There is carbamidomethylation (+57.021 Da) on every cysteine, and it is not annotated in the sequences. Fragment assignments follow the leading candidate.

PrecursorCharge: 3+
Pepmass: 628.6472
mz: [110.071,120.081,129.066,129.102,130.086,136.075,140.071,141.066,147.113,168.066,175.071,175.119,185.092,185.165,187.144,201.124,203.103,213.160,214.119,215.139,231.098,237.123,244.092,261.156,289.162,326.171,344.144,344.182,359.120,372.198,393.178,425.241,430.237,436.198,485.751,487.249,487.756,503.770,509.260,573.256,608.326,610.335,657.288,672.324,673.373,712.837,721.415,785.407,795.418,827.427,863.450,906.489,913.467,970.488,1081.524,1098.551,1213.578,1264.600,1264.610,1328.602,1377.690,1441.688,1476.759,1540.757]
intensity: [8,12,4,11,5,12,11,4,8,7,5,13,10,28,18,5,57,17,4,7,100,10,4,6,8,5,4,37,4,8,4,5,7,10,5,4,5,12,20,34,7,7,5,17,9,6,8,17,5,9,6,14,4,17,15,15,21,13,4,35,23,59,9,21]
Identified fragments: y1 at 175.119, y2 at 289.162, y3 at 436.198, y4 at 573.256, y5 at 672.324, y6 at 785.407, y7 at 913.467, y8 at 970.488, y8^2 at 485.751, y9 at 1098.551, y10 at 1213.578, y11 at 1328.602, y12 at 1441.688, y13 at 1540.757, y14^2 at 827.427, b2 at 231.098, b3 at 344.182, y3-CH4SO at 372.198, y4-CH4SO at 509.260, y5-CH4SO at 608.326, y6-CH4SO at 721.415, y8-CH4SO at 906.489, y11-CH4SO at 1264.600, y12-CH4SO at 1377.690, y12-NH3^2 at 712.837, y13-CH4SO at 1476.759, b3-H2O at 326.171, b4-H2O at 425.241, b10-H2O at 1081.524, a2 at 203.103, internal LV-CO at 185.165, internal LV at 213.160, internal DQ at 244.092, internal LDD at 344.144, internal DDQ at 359.120, imm(H) at 110.071
Ranked matches:
- TELVLDDQGQLVHM[+15.9949]NR: very high
Monoisotopic mass: 1882.9207 Da; Mass error: -0.5 ppm; Bond coverage: 14 of 15; Protein's organism: Homo sapiens; Measured neutral mass: 1882.920 Da; Specificity: one end was not made by the enzyme

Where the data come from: Biological source: Homo sapiens. Sample conditions: strain: HEK293T; material: cell lysate pulldown; extract: neutravidin affinity pulldown. The sample was digested using trypsin. Spectrometer: Orbitrap Exploris 480. Fragment peaks have been charge-reduced to 1+ wherever their charge could be determined.